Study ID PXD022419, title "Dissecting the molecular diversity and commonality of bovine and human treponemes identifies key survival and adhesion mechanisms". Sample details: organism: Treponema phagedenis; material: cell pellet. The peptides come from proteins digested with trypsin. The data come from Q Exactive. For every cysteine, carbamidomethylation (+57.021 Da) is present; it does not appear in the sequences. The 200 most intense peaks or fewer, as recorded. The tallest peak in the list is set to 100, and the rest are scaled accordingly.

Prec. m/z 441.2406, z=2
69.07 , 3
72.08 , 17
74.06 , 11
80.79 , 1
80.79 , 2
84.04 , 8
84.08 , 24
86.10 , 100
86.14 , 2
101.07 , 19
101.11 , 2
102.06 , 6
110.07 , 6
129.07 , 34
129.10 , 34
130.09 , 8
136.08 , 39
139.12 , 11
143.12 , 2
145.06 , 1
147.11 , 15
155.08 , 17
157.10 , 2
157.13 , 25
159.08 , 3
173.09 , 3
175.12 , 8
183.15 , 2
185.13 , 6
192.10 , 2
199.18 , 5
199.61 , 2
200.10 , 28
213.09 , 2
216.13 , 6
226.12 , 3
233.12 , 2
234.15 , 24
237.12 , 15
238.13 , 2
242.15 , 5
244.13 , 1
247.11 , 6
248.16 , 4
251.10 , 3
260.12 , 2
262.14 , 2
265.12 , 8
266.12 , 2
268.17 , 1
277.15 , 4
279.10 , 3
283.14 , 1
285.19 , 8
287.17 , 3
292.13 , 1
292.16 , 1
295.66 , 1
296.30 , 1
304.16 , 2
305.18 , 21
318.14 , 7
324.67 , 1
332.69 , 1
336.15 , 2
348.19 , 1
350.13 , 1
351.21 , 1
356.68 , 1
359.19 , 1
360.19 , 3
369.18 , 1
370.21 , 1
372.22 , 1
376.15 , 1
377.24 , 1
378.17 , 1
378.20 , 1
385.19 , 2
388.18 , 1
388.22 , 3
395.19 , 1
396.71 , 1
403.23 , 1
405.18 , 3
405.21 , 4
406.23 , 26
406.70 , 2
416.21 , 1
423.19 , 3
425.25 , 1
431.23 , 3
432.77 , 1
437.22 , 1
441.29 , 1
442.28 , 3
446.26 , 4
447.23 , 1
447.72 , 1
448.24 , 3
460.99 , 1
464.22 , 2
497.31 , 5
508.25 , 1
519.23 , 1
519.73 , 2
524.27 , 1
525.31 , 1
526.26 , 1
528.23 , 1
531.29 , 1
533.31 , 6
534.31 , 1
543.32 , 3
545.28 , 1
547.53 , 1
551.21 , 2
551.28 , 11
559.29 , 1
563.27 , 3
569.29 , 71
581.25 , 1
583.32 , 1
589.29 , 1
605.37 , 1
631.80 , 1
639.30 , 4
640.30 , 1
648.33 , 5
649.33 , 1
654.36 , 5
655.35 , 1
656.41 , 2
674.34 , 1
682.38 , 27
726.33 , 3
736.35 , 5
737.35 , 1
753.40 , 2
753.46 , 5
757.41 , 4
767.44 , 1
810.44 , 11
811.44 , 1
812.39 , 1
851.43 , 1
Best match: AGAIYTASK (firm)
PTMs: none
Calculated monoisotopic mass: 880.4654 Da
Error: +1.4 ppm
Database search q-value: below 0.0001
Protein: Oxidoreductase, short chain dehydrogenase/reductase family protein (FUT82_04375, A0A0B7GW07)
Residues: 152-160
Neutral mass: 880.467 Da
Annotation:
| m/z | ion |
|---|---|
| 147.11 | y1 |
| 234.15 | y2 |
| 305.18 | y3 |
| 406.23 | y4 |
| 569.29 | y5 |
| 682.38 | y6 |
| 810.44 | y8 |
| 129.07 | b2 |
| 200.10 | b3 |
| 648.33 | b7 |
| 129.10 | y1-H2O |
| 130.09 | y1-NH3 |
| 216.13 | y2-H2O |
| 287.17 | y3-H2O |
| 388.22 | y4-H2O |
| 551.28 | y5-H2O |
| 332.69 | y6-H2O^2 |
| 396.71 | y8-H2O^2 |
| 559.29 | b6-H2O |
| 101.07 | a2 |
| 155.08 | internal TA-H2O |
| 157.13 | internal AI-CO |
| 159.08 | internal AS |
| 173.09 | internal TA |
| 185.13 | internal AI |
| 237.12 | internal YT-CO |
| 242.15 | internal GAI |
| 247.11 | internal YT-H2O |
| 260.12 | internal TAS |
| 265.12 | internal YT |
| 277.15 | internal IY |
| 318.14 | internal YTA-H2O |
| 336.15 | internal YTA |
| 348.19 | internal AIY |
| 360.19 | internal IYT-H2O |
| 378.20 | internal IYT |
| 405.21 | internal GAIY |
| 423.19 | internal YTAS |
| 74.06 | imm T |
| 84.08 | imm K-NH3 |
| 86.10 | imm L/I |
| 101.11 | imm K |
| 136.08 | imm Y |
| 238.13 | internal YT-CO+i |
| 266.12 | internal YT+i |
| 649.33 | b7+i |
| 811.44 | y8+i |
Probably mixed in: LLAHGIEK, 2+, precursor 440.77. Ions: y4 446.26, y5 583.32, y6 654.36, y7 767.44